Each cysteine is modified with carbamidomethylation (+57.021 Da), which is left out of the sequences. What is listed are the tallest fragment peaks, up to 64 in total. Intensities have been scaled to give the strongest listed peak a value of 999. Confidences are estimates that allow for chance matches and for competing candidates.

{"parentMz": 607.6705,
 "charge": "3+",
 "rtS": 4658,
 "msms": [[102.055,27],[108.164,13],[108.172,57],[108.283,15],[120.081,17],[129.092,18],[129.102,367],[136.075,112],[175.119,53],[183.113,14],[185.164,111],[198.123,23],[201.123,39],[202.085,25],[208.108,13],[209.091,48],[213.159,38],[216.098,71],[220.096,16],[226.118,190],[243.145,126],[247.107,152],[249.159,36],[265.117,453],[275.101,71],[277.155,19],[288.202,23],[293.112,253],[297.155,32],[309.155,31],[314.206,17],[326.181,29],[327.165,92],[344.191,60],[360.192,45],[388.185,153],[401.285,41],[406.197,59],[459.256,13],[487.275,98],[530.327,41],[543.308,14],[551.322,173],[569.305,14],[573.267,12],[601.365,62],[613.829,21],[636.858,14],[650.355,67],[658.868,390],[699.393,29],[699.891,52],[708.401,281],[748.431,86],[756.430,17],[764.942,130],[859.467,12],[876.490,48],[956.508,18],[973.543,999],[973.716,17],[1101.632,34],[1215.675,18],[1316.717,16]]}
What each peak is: [(175.119, "y1+"), (288.202, "y2+"), (401.285, "y3+"), (530.327, "y4+"), (601.365, "y5+"), (748.431, "y6+"), (876.490, "y7+"), (973.543, "y8+"), (487.275, "y8++"), (1101.632, "y9+"), (551.322, "y9++"), (1215.675, "y10+"), (1316.717, "y11+"), (658.868, "y11++"), (708.401, "y12++"), (764.942, "y13++"), (293.112, "b2+"), (406.197, "b3+"), (859.467, "y7-NH3+"), (956.508, "y8-NH3+"), (650.355, "y11-NH3++"), (699.393, "y12-H2O++"), (699.891, "y12-NH3++"), (756.430, "y13-NH3++"), (275.101, "b2-H2O+"), (388.185, "b3-H2O+"), (102.055, "a1+"), (265.117, "a2+"), (183.113, "int. VT-H2O"), (185.164, "int. LV-CO"), (198.123, "int. PQ-CO"), (201.123, "int. VT"), (213.159, "int. LV"), (216.098, "int. TN"), (226.118, "int. PQ"), (243.145, "int. NK"), (249.159, "int. YL-CO"), (277.155, "int. YL"), (314.206, "int. LVT"), (326.181, "int. TNK-H2O"), (344.191, "int. TNK"), (573.267, "int. PQFAE"), (120.081, "immonium F"), (136.075, "immonium Y")]
Rank 1: EYLVTNKPQFAEIIR (prob. 99%)
Modifications: none; Elemental formula: C84H133N21O24; Precursor mass error: +3.5 ppm; Cleavages seen: 13 of 14; Observed mass: 1819.990 Da; Order not fixed by the main ion series: E1-Y2

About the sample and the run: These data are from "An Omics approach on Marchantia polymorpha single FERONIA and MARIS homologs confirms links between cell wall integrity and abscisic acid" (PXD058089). organism=Marchantia polymorpha. Sample conditions: run type: fraction series; material: thallus with rhizoids; pooled conditions: Tak-1, Tak-2, Mpfer-1, Mpmri-1; extract: strong cation exchange fractionation; fraction: SCX fraction 8. Cleavage enzyme: trypsin. Acquired on Q Exactive Plus with HCD.